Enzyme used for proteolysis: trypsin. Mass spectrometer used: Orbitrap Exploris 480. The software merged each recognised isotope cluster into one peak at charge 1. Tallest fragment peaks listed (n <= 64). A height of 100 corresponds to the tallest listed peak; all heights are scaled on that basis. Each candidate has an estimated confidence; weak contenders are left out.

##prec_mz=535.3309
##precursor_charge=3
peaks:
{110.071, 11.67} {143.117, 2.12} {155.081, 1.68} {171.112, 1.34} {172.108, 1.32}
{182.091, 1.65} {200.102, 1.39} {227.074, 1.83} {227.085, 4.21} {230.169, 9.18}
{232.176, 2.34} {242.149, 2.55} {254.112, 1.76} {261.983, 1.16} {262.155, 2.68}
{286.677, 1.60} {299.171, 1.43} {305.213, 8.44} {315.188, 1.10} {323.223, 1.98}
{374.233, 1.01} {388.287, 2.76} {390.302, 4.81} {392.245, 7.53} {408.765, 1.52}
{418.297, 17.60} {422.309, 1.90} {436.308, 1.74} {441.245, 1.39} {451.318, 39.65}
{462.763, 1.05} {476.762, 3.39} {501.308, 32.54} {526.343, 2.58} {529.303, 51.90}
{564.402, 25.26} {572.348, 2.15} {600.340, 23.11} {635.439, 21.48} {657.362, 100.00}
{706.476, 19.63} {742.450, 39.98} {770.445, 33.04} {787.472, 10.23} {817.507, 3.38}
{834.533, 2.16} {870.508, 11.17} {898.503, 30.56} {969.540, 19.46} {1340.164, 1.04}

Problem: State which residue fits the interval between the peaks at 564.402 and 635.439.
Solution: Difference 71.037, in line with alanine (A) (residue mass 71.037).

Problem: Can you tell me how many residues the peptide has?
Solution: A total of 10 residues.

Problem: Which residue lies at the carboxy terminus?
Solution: K (lysine).

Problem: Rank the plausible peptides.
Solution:
  [+304.2071]-SHAGLQAALK[+304.2071] [99%]

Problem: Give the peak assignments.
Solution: 110.071 is imm. H; 143.117 is int GL-CO; 171.112 is int GL; 172.108 is int QA-CO; 200.102 is int QA; 242.149 is int LQ; 299.171 is int GLQ; 305.213 is cleaved tag; 392.245 is b1; 441.245 is b6-NH3++; 451.318 is y1; 476.762 is b7-NH3++; 501.308 is a2; 529.303 is b2; 564.402 is y2; 572.348 is a3; 600.340 is b3; 635.439 is y3; 657.362 is b4; 706.476 is y4; 742.450 is a5; 770.445 is b5; 817.507 is y5-NH3; 834.533 is y5; 870.508 is a6; 898.503 is b6; 969.540 is b7